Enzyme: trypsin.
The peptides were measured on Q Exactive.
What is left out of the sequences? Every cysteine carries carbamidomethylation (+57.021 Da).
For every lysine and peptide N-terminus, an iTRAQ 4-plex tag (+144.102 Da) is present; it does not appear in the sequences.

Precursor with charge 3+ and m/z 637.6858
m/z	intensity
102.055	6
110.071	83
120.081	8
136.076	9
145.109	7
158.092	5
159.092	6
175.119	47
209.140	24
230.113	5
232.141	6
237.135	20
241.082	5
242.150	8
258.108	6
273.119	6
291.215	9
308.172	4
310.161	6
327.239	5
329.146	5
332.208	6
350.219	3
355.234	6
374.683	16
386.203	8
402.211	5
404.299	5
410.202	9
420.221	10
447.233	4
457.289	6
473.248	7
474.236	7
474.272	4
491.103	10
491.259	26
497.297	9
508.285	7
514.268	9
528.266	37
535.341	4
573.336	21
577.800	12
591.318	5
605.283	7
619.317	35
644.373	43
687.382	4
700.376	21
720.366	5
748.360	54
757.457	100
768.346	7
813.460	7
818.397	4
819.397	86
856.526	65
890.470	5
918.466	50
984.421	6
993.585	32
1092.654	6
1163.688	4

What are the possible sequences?
SSTAQEAVHVIAGLLDR, probability 99%

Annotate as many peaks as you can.
ion	m/z
y7	757.46
b7	819.40
immonium H	110.07
y8	856.53
b6	748.36
b8	918.47
y1	175.12
y6	644.37
b9^2	528.27
b5	619.32
y9	993.59
b4	491.26
int(VH-CO)	209.14
y5	573.34
int(VH)	237.14
b10^2	577.80
b3	420.22
y9^2	497.30
int(IAG)	242.15
y3-NH3	386.20
b4-H2O	473.25
tag ion	145.11
int(IAGL)	355.23
y10	1092.65
immonium E	102.06
int(QE)	258.11
b1	232.14
y2-NH3	273.12
y1-NH3	158.09
b3-H2O	402.21
a5	591.32
a8	890.47
int(AQE)	329.15
int(QE-CO)	230.11
a6	720.37
y11	1163.69
int(AVH)	308.17
int(HVI)	350.22

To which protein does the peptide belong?
Secernin-2 (Scrn2, Q8VCA8), residues 125 to 141.

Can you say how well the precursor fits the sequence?
m/z (calc) = 637.6854; error = +0.7 ppm.

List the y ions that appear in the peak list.
y1, y5, y6, y7, y8, y9, y10 and y11.